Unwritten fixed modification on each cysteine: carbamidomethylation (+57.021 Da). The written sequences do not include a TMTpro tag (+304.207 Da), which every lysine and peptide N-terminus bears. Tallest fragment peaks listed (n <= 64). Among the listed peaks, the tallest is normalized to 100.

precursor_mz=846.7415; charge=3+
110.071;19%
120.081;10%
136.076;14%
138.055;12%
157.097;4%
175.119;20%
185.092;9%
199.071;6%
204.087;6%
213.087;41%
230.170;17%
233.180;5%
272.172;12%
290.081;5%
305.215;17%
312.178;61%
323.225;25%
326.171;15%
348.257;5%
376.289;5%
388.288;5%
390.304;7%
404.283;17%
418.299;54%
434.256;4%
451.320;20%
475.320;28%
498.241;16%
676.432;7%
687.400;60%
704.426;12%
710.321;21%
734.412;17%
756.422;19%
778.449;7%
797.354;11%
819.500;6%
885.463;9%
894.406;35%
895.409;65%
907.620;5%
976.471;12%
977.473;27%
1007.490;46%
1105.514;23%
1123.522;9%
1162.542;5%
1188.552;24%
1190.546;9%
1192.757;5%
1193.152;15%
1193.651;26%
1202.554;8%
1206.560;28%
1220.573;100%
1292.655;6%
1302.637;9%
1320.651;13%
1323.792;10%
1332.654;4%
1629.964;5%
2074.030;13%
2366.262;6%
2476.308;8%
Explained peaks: y1 +R = 175.119, y2 +H = 312.178, y4 +AD = 498.241, y6 +PD = 710.321, y7 +S = 797.354, y8 +P = 894.406, y9 +L = 1007.490, y12 +LPD = 1332.654, b1 +I = 418.299, b2 +G = 475.320, b4 +PD = 687.400, b6 +CE = 976.471, b7 +E = 1105.514, b8 +T = 1206.560, y11-NH3 = 1202.554, b8-H2O = 1188.552, a1 = 390.304, internal-PS-CO = 157.097, internal-PS = 185.092, internal-PD = 213.087, internal-CE = 290.081, internal-LPD = 326.171, imm(H) = 110.071, intact tag = 305.215
Proposed peptide: IGPDCEETLPDLPSPDADHR
Confidence in the match: 99%
Also possible: none close
PTMs: only the fixed ones; Monoisotopic mass: 2537.2029 Da; Precursor error: -0.1 ppm; Backbone bonds with an ion: 13 of 19; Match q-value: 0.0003; Source protein: Centromere/kinetochore protein zw10 homolog (Zw10, Q4V8C2); Organism: Rattus norvegicus

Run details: Sample species: Rattus norvegicus. Sample conditions: material: hippocampus; time: young adult (8 weeks old at start); tmt mix: ethanol gavage and water gavage rats; fraction: 8. Protein cleavage by trypsin. The instrument in this experiment was Q Exactive HF.